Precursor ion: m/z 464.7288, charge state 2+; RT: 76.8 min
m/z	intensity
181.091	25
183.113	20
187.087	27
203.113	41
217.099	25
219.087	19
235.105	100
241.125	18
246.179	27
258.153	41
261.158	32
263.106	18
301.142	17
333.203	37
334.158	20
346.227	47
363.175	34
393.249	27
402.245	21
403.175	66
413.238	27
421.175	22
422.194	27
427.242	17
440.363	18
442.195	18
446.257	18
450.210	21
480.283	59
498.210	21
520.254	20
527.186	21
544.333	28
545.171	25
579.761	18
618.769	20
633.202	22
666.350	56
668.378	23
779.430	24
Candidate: DFWSFVK
Confidence in the match: 95%
Next best: none close
Precursor mass error: -6.5 ppm
Matched intensity: 26%
Backbone bonds with an ion: 4 of 6
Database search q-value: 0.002
Protein: Interferon gamma inducible protein, isoform CRA_a (Ifi47, A6HDU9)
Species: Rattus norvegicus
Observed mass: 927.443 Da
Order taken from the database: D1-F2, V6-K7
Peak annotations: 246.179 is y2, 393.249 is y3, 480.283 is y4, 666.350 is y5, 263.106 is b2, 235.105 is a2, 520.254 is internal-WSFV

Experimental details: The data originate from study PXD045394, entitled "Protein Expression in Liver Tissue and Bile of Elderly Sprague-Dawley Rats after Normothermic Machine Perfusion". Origin (species): Rattus norvegicus. Proteins were cut into peptides with trypsin. Spectra from impact II.